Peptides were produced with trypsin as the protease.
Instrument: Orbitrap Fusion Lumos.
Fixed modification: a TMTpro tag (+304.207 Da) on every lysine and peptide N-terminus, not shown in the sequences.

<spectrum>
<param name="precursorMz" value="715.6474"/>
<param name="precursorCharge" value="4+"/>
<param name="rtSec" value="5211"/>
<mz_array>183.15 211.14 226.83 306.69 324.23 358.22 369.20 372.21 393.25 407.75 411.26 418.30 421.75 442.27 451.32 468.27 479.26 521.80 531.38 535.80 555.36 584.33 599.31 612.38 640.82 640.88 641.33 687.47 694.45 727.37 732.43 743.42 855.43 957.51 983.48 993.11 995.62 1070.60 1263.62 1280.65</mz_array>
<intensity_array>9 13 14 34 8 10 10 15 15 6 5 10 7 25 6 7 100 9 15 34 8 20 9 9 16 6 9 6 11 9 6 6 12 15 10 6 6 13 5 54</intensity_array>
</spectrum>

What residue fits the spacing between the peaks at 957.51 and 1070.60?
A gap of 113.09 fits leucine or isoleucine (L/I), residue mass 113.08.

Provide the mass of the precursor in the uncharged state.
Evaluating 4 × (m/z − 1.00728) gives 2858.560 Da.

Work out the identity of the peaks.
369.20 [y3 +GHR]; 468.27 [y4 +V]; 599.31 [y5 +M]; 727.37 [y6 +Q]; 855.43 [y7 +Q]; 983.48 [y8 +Q]; 1280.65 [y11 +PSL]; 442.27 [b1 +H]; 555.36 [b2 +I]; 612.38 [b3 +G]; 306.69 [b3^2+]; 743.42 [b4 +M]; 372.21 [b4^2+]; 421.75 [b5^2+ +V]; 957.51 [b6 +D]; 479.26 [b6^2+]; 1070.60 [b7 +L]; 535.80 [b7^2+]; 584.33 [b8^2+ +P]; 1263.62 [y11-NH3]; 183.15 [internal-LP-CO]; 211.14 [internal-LP]; 324.23 [internal-LPL]; 411.26 [internal-PLLS]

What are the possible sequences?
HIGMVDLPLLSVPSLQQQMVGHR
Reliability: 99%
Close rivals: none close